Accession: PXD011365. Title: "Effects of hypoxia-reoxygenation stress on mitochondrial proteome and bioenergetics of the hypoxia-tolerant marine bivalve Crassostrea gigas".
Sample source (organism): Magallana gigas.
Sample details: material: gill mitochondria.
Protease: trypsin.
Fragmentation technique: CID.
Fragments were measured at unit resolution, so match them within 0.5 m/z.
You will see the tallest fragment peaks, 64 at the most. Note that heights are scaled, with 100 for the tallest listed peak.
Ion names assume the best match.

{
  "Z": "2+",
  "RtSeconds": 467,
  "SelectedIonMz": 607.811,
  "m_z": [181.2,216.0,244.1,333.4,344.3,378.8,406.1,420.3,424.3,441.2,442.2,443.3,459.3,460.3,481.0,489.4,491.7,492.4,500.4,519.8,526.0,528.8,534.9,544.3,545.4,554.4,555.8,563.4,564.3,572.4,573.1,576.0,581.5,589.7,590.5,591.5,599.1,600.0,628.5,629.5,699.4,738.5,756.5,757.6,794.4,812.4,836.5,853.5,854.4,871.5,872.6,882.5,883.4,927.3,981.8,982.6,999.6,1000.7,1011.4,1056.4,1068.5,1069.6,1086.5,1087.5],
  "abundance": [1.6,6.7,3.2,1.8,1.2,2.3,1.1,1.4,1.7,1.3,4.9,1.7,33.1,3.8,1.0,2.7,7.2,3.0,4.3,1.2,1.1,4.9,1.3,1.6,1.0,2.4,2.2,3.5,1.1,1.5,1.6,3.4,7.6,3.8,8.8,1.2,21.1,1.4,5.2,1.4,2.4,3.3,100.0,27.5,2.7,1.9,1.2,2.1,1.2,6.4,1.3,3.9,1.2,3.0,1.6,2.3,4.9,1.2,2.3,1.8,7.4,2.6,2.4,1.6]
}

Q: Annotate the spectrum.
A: {"y4": 489.4, "y6": 699.4, "y7": 756.5, "y7²⁺": 378.8, "y8": 871.5, "y9": 999.6, "y9²⁺": 500.4, "b2": 216.0, "b4": 459.3, "b8": 882.5, "b10": 1068.5, "y7-H2O": 738.5, "y8-H2O": 853.5, "y9-NH3": 982.6, "b4-NH3": 442.2, "precursor-H2O²⁺": 599.1, "b4-NH3+i": 443.3, "b4+i": 460.3, "y7+i": 757.6, "y8-H2O+i": 854.4, "y8+i": 872.6, "b8+i": 883.4, "y9+i": 1000.7, "b10+i": 1069.6}

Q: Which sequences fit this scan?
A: SQQDGPLRGEK
Confidence in the match: 0.99

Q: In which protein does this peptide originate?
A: Uncharacterized protein (A0A8W8M457), residues 66 to 76; the same sequence is also encoded elsewhere (other genes: 1).

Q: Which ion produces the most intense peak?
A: m/z 756.5 is identified as y7, representing the last 7 residues (GPLRGEK), charge 1+.

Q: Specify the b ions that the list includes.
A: b2, b4, b8 and b10.